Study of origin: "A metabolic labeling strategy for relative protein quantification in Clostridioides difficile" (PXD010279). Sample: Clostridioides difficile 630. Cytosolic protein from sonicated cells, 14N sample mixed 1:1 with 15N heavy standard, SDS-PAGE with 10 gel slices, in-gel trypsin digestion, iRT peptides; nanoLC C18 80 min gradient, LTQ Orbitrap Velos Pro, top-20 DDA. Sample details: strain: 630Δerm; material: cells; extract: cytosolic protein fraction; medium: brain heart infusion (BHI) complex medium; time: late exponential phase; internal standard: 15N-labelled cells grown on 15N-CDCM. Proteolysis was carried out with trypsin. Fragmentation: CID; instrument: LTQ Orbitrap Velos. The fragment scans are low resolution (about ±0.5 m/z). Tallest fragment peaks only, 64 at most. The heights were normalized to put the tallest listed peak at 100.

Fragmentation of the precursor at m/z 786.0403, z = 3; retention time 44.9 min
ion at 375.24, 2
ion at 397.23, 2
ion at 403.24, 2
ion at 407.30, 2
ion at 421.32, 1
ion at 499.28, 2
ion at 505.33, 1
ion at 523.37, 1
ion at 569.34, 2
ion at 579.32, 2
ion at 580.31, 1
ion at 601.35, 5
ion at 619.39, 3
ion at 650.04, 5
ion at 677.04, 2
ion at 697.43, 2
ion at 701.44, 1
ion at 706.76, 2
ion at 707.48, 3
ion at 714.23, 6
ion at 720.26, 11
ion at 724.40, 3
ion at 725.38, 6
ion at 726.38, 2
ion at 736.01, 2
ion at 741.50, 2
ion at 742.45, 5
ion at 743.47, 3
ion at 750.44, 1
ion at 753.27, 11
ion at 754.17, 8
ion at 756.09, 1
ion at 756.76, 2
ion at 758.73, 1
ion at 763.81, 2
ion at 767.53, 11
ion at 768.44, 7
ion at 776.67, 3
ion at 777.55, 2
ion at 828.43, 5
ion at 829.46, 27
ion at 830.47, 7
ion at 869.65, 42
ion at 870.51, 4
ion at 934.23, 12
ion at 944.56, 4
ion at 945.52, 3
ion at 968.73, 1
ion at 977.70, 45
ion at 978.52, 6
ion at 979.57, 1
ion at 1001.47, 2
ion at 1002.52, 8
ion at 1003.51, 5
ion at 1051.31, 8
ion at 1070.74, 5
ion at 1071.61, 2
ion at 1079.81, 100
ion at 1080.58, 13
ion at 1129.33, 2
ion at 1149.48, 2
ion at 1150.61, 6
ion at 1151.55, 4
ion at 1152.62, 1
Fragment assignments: 869.65: y17++, 934.23: y18++, 977.70: y19++, 1079.81: y21++, 753.27: y22+++, 619.39: b6, 601.35: b6-H2O, 720.26: y14++ or y21+++
Leading candidate: VVGFSEPNSSSASKGETLGDTMR (confidence 99%)
Modifications: none; Elemental formula: C97H158N28O38S; Precursor error: -0.9 ppm; Share of listed intensity explained: 51%; Backbone bonds with an ion: 5 of 22; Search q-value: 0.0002; Organism: Clostridioides difficile; Measured neutral mass: 2355.099 Da; Residues the ladder does not order: G3-F4, P7-R23